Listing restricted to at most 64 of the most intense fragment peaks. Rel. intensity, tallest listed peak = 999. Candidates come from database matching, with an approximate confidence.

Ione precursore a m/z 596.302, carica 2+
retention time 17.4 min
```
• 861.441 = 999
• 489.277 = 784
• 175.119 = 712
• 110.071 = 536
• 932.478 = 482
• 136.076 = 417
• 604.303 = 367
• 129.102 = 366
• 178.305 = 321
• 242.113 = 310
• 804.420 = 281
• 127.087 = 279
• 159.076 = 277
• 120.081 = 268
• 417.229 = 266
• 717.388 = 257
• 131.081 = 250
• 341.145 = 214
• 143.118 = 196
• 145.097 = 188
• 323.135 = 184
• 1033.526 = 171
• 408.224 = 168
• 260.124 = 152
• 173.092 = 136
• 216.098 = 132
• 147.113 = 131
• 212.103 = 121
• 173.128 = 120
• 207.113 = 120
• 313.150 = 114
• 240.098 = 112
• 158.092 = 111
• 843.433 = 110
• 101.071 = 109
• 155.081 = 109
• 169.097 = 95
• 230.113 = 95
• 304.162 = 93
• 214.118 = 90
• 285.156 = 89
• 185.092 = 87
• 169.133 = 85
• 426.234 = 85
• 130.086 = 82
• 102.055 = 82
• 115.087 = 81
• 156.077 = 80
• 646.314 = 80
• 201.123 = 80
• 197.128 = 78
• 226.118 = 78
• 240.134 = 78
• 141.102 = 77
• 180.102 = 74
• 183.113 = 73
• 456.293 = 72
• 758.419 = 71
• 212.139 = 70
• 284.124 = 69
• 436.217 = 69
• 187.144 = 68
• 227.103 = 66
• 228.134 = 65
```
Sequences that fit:
  SATAGSLDGGSLR [0.99]
PTMs: none
Theoretical neutral mass: 1190.5891 Da
Protein: Anion exchange protein (O3P69_008263, A0AAW0T0P0)
Stretches of unproven order: S1-A2, G9-L12
Peak assignments:
861.441	y9
489.277	y5
175.119	y1
932.478	y10
604.303	y6
242.113	b3-H2O
804.420	y8
159.076	b2
717.388	y7
131.081	a2
145.097	int. AT-CO
1033.526	y11
260.124	b3
173.092	int. AT
216.098	int. AGS
212.103	int. TAG-H2O
173.128	int. SL-CO
313.150	b4-H2O
158.092	y1-NH3
843.433	y9-H2O
155.081	int. AT-H2O
230.113	int. TAG
201.123	int. SL
183.113	int. SL-H2O

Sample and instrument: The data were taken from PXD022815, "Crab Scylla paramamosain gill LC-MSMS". Sample origin: Scylla paramamosain. Digestion enzyme: trypsin. Mass spectrometer: Orbitrap Fusion Lumos. Fragmentation method: HCD.